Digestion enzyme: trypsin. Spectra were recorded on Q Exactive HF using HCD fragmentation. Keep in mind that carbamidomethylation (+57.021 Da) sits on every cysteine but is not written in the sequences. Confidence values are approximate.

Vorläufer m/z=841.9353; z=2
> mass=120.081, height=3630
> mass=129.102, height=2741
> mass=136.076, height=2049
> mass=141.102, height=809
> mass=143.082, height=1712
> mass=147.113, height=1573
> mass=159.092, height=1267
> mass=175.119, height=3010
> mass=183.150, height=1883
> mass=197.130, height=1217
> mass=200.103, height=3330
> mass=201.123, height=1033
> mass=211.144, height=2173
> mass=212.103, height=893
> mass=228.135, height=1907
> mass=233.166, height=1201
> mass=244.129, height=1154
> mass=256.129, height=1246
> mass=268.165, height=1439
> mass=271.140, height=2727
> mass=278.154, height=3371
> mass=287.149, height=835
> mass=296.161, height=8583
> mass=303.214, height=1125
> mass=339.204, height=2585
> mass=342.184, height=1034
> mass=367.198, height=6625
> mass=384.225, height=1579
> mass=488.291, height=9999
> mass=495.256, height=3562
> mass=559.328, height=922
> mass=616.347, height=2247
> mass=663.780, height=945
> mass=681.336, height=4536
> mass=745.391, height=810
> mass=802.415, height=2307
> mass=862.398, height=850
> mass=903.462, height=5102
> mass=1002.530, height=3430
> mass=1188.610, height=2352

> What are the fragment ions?
147.113 [y1], 278.154 [y2], 488.291 [y4], 559.328 [y5], 616.347 [y6], 745.391 [y7], 802.415 [y8], 903.462 [y9], 1002.530 [y10], 1188.610 [y11], 296.161 [b3], 367.198 [b4], 495.256 [b5], 681.336 [b6], 129.102 [y1-H2O], 197.130 [a2], 268.165 [a3], 339.204 [a4], 143.082 [internal-AA], 183.150 [internal-PI-CO], 200.103 [internal-AQ], 201.123 [internal-VT], 211.144 [internal-PI], 271.140 [internal-AAQ], 342.184 [internal-PIM], 384.225 [internal-IAAQ], 159.092 [immonium W]

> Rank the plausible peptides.
(pyro)-QIAAQWVTGEGAPIMK (secure)

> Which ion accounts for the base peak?
m/z 488.291 is identified as y4, representing the last 4 residues (PIMK), charge 1+.

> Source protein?
AIM24 family protein (OGH68_24295, A0ABY6IBN2), residues 60 to 75.

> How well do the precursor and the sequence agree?
Error in ppm: +3.7 (calculated m/z 841.9322).

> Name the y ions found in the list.
y1, y2, y4, y5, y6, y7, y8, y9, y10 and y11.